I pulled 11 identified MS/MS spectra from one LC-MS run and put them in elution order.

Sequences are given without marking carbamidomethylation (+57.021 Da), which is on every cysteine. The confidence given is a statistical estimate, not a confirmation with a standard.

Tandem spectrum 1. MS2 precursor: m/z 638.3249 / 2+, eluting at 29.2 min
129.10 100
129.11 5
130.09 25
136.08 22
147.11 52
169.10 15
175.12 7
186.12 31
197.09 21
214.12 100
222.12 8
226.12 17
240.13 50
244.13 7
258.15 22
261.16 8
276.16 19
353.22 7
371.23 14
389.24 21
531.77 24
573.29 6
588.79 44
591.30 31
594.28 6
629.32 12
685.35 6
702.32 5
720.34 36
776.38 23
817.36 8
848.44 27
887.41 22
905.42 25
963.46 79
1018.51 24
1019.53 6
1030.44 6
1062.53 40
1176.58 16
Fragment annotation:
mz,ion
147.11,y1
276.16,y2
389.24,y3
591.30,y5
720.34,y6
848.44,y7
963.46,y8
1062.53,y9
531.77,y9(2+)
1176.58,y10
588.79,y10(2+)
214.12,b2
685.35,b6
887.41,b8
129.10,y1-H2O
130.09,y1-NH3
258.15,y2-H2O
371.23,y3-H2O
573.29,y5-H2O
197.09,b2-NH3
186.12,a2
629.32,precursor-H2O(2+)
244.13,internal-DK
Best candidate: VNVDKESDLEK
Match confidence: 0.99
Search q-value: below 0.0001 | Stretches of unproven order: S7-D8

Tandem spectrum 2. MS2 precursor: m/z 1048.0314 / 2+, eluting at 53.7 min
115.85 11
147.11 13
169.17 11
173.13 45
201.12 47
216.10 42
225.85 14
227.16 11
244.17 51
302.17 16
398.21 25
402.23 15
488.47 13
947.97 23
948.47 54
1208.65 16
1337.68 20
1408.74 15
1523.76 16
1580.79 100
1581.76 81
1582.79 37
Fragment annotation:
mz,ion
147.11,y1
244.17,y2
402.23,y4
1208.65,y11
1337.68,y12
1408.74,y13
1523.76,y14
1580.79,y15
947.97,y18(2+)
201.12,b2
302.17,b3
398.21,b4-H2O
173.13,a2
216.10,internal-TN
Best candidate: TVTNVGDAESSYKVEIASPK
Match confidence: 0.99
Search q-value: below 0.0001 | Stretches of unproven order: T1-V2, N4-V5, S10-I16, A17-S18

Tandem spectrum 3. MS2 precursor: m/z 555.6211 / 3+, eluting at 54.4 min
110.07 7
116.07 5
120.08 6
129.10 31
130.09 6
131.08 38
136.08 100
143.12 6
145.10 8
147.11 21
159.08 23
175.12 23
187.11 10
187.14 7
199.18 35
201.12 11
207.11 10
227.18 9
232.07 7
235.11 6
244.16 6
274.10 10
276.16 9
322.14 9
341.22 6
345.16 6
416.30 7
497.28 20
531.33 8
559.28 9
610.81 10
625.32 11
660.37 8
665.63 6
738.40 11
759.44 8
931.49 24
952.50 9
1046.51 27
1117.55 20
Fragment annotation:
mz,ion
175.12,y1
416.30,y3
531.33,y4
660.37,y5
759.44,y6
931.49,y8
1046.51,y9
1117.55,y10
559.28,y10(2+)
227.18,b2
199.18,a2
201.12,internal-LS
207.11,internal-AY-CO
235.11,internal-AY
322.14,internal-SAY
136.08,immonium Y
Best candidate: LLSAYADGDVEDIKR
Match confidence: 0.99
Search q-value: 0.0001 | Stretches of unproven order: S3-Y5, G8-D9, I13-K14
Likely also present: SADVISYVEK, 2+, precursor 555.79. Ions: y1 147.11, b2 159.08, b3 274.10, y2 276.16, y5 625.32, y6 738.40, y8 952.50

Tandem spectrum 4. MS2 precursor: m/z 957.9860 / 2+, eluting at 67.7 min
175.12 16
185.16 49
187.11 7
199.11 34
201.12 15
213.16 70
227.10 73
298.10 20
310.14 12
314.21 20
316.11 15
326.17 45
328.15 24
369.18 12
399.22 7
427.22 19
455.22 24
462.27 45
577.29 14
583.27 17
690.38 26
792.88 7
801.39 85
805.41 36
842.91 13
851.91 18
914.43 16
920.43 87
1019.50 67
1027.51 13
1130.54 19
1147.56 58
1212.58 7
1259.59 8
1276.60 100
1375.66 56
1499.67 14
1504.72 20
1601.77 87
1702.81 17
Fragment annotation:
mz,ion
175.12,y1
462.27,y4
577.29,y5
690.38,y6
805.41,y7
920.43,y8
1019.50,y9
1147.56,y10
1276.60,y11
1375.66,y12
1504.72,y13
1601.77,y14
801.39,y14(2+)
1702.81,y15
851.91,y15(2+)
213.16,b2
314.21,b3
1130.54,y10-NH3
1259.59,y11-NH3
792.88,y14-NH3(2+)
842.91,y15-H2O(2+)
185.16,a2
199.11,internal-TP
201.12,internal-VT
227.10,internal-PE
310.14,internal-TPE-H2O
326.17,internal-PEV
328.15,internal-TPE
427.22,internal-VTPE
455.22,internal-PEVE
583.27,internal-PEVEQ
Best candidate: IVTPEVEQVDDLDSTVR
Match confidence: 0.99
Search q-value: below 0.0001 | Stretches of unproven order: I1-V2, S14-V16
Likely also present: EADVDGDGQINYDEFVK, 2+, precursor 957.42. Ions: b3 316.11, y7 914.43, y8 1027.51, y10 1212.58, y13 1499.67

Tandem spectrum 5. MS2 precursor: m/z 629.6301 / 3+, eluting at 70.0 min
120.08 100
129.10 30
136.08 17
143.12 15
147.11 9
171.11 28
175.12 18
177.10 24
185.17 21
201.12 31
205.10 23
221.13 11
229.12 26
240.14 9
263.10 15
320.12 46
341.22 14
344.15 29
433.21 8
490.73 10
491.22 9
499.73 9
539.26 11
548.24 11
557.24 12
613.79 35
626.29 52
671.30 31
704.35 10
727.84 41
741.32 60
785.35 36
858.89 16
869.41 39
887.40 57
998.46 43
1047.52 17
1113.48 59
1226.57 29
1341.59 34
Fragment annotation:
mz,ion
175.12,y1
539.26,y4
626.29,y5
741.32,y6
869.41,y7
998.46,y8
499.73,y8(2+)
1113.48,y9
557.24,y9(2+)
1226.57,y10
613.79,y10(2+)
1341.59,y11
671.30,y11(2+)
727.84,y12(2+)
785.35,y13(2+)
858.89,y14(2+)
887.40,y15(2+)
171.11,b2
433.21,b4
490.73,y8-H2O(2+)
491.22,y8-NH3(2+)
548.24,y9-H2O(2+)
143.12,a2
177.10,internal-GF-CO
201.12,internal-DL-CO
205.10,internal-GF
229.12,internal-DL
263.10,internal-FD
320.12,internal-GFD
344.15,internal-DLD
120.08,immonium F
136.08,immonium Y
Best candidate: IGFDLDLDEKDSSYNR
Match confidence: 0.99
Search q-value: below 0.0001 | Stretches of unproven order: S13-N15

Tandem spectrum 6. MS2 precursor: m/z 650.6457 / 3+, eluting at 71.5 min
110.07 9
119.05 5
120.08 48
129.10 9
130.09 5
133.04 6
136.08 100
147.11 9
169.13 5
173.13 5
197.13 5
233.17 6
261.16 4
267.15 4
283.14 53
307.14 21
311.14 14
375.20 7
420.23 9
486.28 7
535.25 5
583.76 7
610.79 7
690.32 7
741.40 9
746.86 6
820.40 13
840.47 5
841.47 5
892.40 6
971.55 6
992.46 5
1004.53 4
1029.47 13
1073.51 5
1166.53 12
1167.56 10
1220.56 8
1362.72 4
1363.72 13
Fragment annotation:
mz,ion
147.11,y1
307.14,y2
420.23,y3
535.25,y4
892.40,y7
1029.47,y8
1166.53,y9
583.76,y9(2+)
690.32,y11(2+)
746.86,y12(2+)
820.40,y13(2+)
311.14,b2
129.10,y1-H2O
130.09,y1-NH3
283.14,a2
233.17,internal-FL-CO
261.16,internal-FL
375.20,internal-FLN
110.07,immonium H
120.08,immonium F
133.04,immonium C(cam)
136.08,immonium Y
Best candidate: YFFLNVHHEDIDLCK
Match confidence: 0.99
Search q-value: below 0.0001 | Stretches of unproven order: Y1-F2, N5-V6, E9-I11

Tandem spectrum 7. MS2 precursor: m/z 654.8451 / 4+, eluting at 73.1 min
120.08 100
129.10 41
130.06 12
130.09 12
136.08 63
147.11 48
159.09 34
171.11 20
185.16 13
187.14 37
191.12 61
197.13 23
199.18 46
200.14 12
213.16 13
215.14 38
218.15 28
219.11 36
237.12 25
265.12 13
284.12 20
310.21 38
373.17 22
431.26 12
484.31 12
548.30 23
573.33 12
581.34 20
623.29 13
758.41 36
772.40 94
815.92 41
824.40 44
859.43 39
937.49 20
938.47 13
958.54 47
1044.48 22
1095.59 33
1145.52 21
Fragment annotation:
mz,ion
147.11,y1
218.15,y2
431.26,y5
573.33,y7
758.41,y9
958.54,y11
1095.59,y12
548.30,y12(2+)
772.40,y16(2+)
815.92,y17(2+)
859.43,y18(2+)
938.47,y20(2+)
215.14,b2
484.31,b5
129.10,y1-H2O
130.09,y1-NH3
200.14,y2-H2O
197.13,b2-H2O
310.21,b3-H2O
187.14,a2
171.11,internal-GL
185.16,internal-LV-CO
213.16,internal-LV
373.17,internal-SSPT
136.08,immonium Y
Best candidate: ITLVGLGSSASSPTSYHSLGQAAAAAAK
Match confidence: 0.90
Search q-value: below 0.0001 | Stretches of unproven order: I1-T2, L3-G5, L6-S8, S9-A10, P13-Y16, S18-L19, G20-Q21

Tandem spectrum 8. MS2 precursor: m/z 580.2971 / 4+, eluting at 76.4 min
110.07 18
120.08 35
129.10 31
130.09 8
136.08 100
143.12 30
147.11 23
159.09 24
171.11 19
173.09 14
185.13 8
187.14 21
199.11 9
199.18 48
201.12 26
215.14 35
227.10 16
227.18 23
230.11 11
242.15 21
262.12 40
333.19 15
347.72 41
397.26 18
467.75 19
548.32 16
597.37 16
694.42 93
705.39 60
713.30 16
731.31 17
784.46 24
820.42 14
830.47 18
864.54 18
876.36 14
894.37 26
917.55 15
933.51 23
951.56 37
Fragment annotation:
mz,ion
147.11,y1
397.26,y3
597.37,y5
694.42,y6
347.72,y6(2+)
864.54,y8
951.56,y9
731.31,b7
894.37,b8
129.10,y1-H2O
130.09,y1-NH3
713.30,b7-H2O
876.36,b8-H2O
143.12,internal-GL-CO
171.11,internal-GL
173.09,internal-TA
201.12,internal-LS
230.11,internal-TAG
242.15,internal-AGL
548.32,internal-PSLHL
110.07,immonium H
136.08,immonium Y
Best candidate: NAYHGSTYMTAGLSGLPSLHLK
Match confidence: 0.90
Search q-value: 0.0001 | Stretches of unproven order: N1-T7, M9-L13, G15-L16, S18-L19, H20-L21

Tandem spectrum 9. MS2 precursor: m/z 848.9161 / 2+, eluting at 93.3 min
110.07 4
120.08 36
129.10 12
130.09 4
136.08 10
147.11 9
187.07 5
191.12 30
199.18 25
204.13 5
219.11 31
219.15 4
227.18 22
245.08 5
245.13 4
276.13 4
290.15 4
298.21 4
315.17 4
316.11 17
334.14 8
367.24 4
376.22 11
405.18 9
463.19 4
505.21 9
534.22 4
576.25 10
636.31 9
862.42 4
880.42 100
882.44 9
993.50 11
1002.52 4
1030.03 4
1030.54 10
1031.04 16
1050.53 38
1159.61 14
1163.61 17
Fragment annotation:
mz,ion
147.11,y1
376.22,y4
636.31,y6
880.42,y8
993.50,y9
1050.53,y10
1163.61,y11
219.11,b2
290.15,b3
405.18,b4
534.22,b5
129.10,y1-H2O
130.09,y1-NH3
862.42,y8-H2O
191.12,a2
187.07,internal-AD
245.08,internal-DE
245.13,internal-PF
316.11,internal-ADE
334.14,internal-FAD
463.19,internal-FADE
505.21,internal-PFME
576.25,internal-PFMEA
120.08,immonium F
Best candidate: AFADEIGIPFMEASAK
Match confidence: 0.99
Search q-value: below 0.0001 | Stretches of unproven order: A1-F2, P9-F10, M11-E12, A13-A15

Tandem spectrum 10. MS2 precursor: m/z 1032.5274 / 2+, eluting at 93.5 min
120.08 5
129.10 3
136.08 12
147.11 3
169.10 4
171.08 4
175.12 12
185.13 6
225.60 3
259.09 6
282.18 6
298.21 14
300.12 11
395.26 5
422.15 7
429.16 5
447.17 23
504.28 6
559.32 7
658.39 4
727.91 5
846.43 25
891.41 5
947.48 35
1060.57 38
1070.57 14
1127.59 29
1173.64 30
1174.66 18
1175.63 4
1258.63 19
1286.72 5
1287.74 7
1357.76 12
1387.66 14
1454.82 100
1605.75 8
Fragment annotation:
mz,ion
175.12,y1
504.28,y4
846.43,y8
947.48,y9
1060.57,y10
1173.64,y11
1286.72,y12
1357.76,y13
1454.82,y14
727.91,y14(2+)
447.17,b4
891.41,b8
171.08,b2-H2O
300.12,b3-H2O
429.16,b4-H2O
169.10,internal-PA
185.13,internal-AL
259.09,internal-EE
282.18,internal-PAL
298.21,internal-ALL
395.26,internal-PALL
422.15,internal-EEY
136.08,immonium Y
Best candidate: STEEYPALLLTGGLDETVR
Match confidence: 0.99
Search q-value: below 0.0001 | Stretches of unproven order: S1-E4, G12-D15, E16-V18

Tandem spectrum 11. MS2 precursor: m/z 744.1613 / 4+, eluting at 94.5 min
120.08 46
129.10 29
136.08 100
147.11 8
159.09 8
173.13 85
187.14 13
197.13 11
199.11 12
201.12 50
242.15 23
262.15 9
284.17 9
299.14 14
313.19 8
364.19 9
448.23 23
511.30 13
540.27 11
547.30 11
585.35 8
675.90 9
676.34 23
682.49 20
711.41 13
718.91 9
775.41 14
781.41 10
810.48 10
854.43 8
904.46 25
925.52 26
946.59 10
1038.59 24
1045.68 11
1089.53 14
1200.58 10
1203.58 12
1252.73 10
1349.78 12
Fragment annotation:
mz,ion
147.11,y1
511.30,y4
711.41,y6
810.48,y7
925.52,y8
1038.59,y9
1252.73,y11
1349.78,y12
718.91,y13(2+)
201.12,b2
364.19,b3
129.10,y1-H2O
173.13,a2
199.11,internal-PT
313.19,internal-PSK
120.08,immonium F
136.08,immonium Y
Best candidate: SIYYNPSKPAFLGVSPTILDVSLVQHK
Match confidence: 0.90
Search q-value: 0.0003 | Stretches of unproven order: S1-I2, Y4-V14, T17-I18, S22-L23, V24-H26

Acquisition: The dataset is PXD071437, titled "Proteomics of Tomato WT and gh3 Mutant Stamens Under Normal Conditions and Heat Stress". Sampled organism(s): Solanum lycopersicum. Recorded for this sample: strain: Micro-Tom; material: stamens from 10 mm floral buds. The protease used was trypsin. Instrument | Q Exactive.